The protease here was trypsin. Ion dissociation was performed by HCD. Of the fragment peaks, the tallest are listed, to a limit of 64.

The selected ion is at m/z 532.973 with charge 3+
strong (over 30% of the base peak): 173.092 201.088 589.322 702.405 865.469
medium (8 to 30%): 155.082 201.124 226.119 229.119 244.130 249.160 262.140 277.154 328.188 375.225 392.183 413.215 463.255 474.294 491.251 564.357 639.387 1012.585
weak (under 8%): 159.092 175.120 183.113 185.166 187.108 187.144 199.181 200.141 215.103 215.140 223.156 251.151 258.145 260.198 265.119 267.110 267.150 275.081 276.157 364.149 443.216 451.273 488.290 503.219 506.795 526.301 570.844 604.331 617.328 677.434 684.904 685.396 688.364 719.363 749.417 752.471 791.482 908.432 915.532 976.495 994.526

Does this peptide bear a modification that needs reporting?
No, there is none to report.

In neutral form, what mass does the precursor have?
1595.897 Da, where the mass equals 3 times (m/z − 1.00728).

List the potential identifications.
* VELDKPYILIHEK [99%]

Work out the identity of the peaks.
y8 (1012.585); a2 (201.124); b2 (229.119); y3 (413.215); y5 (639.387); y12 2+ (749.417); y4 (526.301); y11 2+ (684.904); y9 2+ (570.844); y6 (752.471); y8 2+ (506.795); y2-H2O (258.145); y7 (915.532); y2 (276.157)
Likely co-fragmented peptide: AEYLDVIDK (2+, m/z 533.28): b2 (201.088); y2 (262.140); b3 (364.149); y3 (375.225); y4 (474.294); y5 (589.322); y6 (702.405); y7 (865.469)